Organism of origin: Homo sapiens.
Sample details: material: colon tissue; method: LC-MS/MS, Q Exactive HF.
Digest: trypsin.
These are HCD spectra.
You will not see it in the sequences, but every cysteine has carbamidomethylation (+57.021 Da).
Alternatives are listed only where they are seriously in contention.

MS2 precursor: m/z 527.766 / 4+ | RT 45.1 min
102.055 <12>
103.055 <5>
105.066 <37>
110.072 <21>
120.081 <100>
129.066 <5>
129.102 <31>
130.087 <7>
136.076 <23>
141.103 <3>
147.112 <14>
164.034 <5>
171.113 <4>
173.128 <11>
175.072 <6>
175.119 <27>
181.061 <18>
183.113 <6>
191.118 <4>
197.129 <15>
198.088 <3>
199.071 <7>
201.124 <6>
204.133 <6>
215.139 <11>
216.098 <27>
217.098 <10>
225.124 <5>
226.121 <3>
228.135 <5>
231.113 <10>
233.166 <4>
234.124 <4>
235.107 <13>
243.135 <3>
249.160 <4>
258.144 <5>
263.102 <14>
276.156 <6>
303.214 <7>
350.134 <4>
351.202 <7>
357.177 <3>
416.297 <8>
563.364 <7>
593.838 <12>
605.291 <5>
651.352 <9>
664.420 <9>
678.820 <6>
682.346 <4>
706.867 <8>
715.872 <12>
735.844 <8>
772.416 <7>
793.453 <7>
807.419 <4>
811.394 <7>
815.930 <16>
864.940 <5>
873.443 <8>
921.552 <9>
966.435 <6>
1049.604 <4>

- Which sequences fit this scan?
  SQFDSLEDHQKETFLKR, probability 0.99

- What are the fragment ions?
  102.055 imm. E, 110.072 imm. H, 120.081 imm. F, 173.128 int(SL-CO), 175.119 y1, 183.113 int(SL-H2O), 198.088 b2-H2O, 199.071 b2-NH3, 201.124 int(SL), 215.139 int(LE-CO), 216.098 b2, 225.124 int(LE-H2O), 235.107 int(FD-CO), 243.135 int(LE), 258.144 int(KE), 263.102 int(FD), 303.214 y2, 350.134 int(FDS), 416.297 y3, 563.364 y4, 593.838 y9++, 651.352 y10++, 664.420 y5, 706.867 y11-H2O++, 715.872 y11++, 772.416 y12++, 793.453 y6, 807.419 y13-NH3++, 815.930 y13++, 873.443 y14++, 921.552 y7, 1049.604 y8

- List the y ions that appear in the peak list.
  y1, y2, y3, y4, y5, y6, y7, y8, y9, y10, y11, y12, y13 and y14.